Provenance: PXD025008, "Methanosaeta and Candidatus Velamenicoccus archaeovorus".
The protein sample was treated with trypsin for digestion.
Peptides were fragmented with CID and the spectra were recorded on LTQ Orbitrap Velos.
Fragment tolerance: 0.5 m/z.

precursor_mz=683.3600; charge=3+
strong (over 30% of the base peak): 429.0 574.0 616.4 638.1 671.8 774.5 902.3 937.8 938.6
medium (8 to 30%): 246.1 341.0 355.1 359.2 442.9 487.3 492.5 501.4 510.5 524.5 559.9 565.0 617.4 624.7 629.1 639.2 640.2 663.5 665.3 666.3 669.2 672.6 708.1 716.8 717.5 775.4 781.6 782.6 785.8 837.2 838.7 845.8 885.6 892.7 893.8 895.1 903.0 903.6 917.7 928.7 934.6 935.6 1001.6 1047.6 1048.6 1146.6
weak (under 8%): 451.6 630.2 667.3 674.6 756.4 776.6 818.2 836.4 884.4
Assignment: TKEPDISYIVQSAEQIAR
Confidence: 0.99
Mods: none; Molecular formula: C89H146N24O31; Mass error: -0.2 ppm; Share of listed intensity explained: 59%; Backbone bonds with an ion: 8 of 17; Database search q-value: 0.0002; Neutral mass: 2047.058 Da; Stretches of unproven order: T1-Y8, S12-A13, Q15-I16
Peak annotations:
246.1 → y2+
359.2 → b3+ or y3+
487.3 → y4+
501.4 → y9++
524.5 → b9++
565.0 → b10-H2O++
574.0 → b10++
616.4 → y5+
617.4 → y5+ iso1
629.1 → b11-H2O++
638.1 → b11++
708.1 → b13-H2O++
716.8 → b13++
756.4 → y7-H2O+
774.5 → y7+
775.4 → y7+ iso1
781.6 → b14++
845.8 → y15++ or b15++
884.4 → y8-H2O+
902.3 → b16++ or y8+
928.7 → b17-H2O++
934.6 → b8+
935.6 → b8+ iso1
937.8 → b17++
1001.6 → y9+
1047.6 → b9+
1048.6 → b9+ iso1
1146.6 → b10+